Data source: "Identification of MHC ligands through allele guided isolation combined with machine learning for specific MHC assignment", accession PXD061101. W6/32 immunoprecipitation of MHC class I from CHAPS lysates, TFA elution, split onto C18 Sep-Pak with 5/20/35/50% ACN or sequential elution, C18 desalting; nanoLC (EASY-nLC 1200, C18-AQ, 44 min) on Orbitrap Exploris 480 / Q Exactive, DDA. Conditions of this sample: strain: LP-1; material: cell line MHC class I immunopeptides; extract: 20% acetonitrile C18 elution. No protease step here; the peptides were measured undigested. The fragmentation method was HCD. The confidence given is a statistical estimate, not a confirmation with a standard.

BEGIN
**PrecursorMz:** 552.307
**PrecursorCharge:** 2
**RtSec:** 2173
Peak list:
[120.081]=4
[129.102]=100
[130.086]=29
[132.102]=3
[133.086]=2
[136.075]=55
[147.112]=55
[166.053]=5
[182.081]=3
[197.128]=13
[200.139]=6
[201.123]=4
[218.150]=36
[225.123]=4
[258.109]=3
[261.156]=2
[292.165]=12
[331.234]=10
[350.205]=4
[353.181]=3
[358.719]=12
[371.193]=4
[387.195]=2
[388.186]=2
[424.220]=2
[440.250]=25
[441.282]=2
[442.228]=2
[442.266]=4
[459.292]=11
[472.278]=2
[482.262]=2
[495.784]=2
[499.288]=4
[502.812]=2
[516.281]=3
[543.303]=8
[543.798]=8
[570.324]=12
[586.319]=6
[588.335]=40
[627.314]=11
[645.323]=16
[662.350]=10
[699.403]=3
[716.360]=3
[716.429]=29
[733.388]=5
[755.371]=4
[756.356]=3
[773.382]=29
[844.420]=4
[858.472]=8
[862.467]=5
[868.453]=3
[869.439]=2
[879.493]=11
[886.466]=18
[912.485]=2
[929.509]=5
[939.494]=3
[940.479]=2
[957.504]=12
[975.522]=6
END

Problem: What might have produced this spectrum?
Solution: (pyro)-QLYKEQLAK, probability 99%

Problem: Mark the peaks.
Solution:
129.102 y1-H2O
130.086 y1-NH3
136.075 imm. Y
147.112 y1
197.128 a2
200.139 y2-H2O
201.123 y2-NH3
218.150 y2
225.123 b2
258.109 int EQ
292.165 int YK
331.234 y3
350.205 y6-NH3++
353.181 int EQL-H2O
358.719 y6++
371.193 int EQL
387.195 b6++
388.186 b3
440.250 y7++
441.282 y4-H2O
442.228 int EQLA
442.266 y4-NH3
459.292 y4
499.288 int KEQL
516.281 b4
543.303 precursor-H2O++
543.798 precursor-NH3++
570.324 y5-H2O
588.335 y5
627.314 b5-H2O
645.323 b5
699.403 y6-NH3
716.429 y6
755.371 b6-H2O
756.356 b6-NH3
773.382 b6
858.472 a7
862.467 y7-NH3
868.453 b7-H2O
869.439 b7-NH3
879.493 y7
886.466 b7
929.509 a8
939.494 b8-H2O
940.479 b8-NH3
957.504 b8

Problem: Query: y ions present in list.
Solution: y1, y2, y3, y4, y5, y6 and y7.

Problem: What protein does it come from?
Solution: Myosin-9 (MYH9, P35579), residues 648 to 656.

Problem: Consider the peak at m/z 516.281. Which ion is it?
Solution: m/z 516.281 is b4: the first 4 residues (QLYK), charge 1+.

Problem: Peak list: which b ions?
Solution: b2, b3, b4, b5, b6, b7 and b8.